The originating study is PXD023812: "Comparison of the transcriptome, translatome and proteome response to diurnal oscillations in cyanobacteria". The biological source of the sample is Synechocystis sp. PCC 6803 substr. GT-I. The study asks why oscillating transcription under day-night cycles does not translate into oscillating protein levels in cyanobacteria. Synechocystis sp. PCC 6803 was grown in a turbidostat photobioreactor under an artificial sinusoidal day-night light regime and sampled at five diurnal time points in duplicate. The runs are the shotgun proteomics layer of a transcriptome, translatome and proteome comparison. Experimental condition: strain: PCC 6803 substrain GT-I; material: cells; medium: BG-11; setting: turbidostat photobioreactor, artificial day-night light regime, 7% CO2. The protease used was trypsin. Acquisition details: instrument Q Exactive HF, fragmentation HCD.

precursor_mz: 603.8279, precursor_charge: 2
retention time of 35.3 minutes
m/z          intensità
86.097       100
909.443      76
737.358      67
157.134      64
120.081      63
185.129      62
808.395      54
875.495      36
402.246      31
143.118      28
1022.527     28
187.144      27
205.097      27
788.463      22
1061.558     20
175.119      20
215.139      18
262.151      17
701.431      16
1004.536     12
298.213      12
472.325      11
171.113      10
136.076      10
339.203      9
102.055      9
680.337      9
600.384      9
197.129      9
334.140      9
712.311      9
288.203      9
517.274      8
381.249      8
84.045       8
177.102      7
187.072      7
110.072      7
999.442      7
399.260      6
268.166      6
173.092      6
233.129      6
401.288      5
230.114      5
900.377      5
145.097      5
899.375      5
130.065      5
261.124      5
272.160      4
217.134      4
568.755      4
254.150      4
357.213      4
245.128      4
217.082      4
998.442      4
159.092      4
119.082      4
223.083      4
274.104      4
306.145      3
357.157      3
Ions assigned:
- L/I immonium, 86.097
- y9, 909.443
- y7, 737.358
- a2, 157.134
- b2, 185.129
- y8, 808.395
- y4, 402.246
- int. VA-CO, 143.118
- y10, 1022.527
- int. IT-CO, 187.144
- y1, 175.119
- int. IT, 215.139
- b3, 298.213
- int. VA, 171.113
- Y immonium, 136.076
- y6, 680.337
- int. IT-H2O, 197.129
- y5, 517.274
- b4-H2O, 381.249
- b4, 399.260
- int. TA, 173.092
- int. TAG, 230.114
- int. TA-CO, 145.097
Plausible peptides:
1) AIITAGYN(deam)GVAR 99%
Modified residues: deamidation on N8 | Monoisotopic mass: 1205.6404 Da | Error: +0.7 ppm | Explained intensity: 62% | Bonds covered: 8 of 11 | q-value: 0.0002 | Source protein: Uncharacterized WD repeat-containing protein slr1410 (slr1410, P73595) | Taxon: Synechocystis sp. | Measured neutral mass: 1205.641 Da | Order not shown by the fragments: A1-I2, G9-A11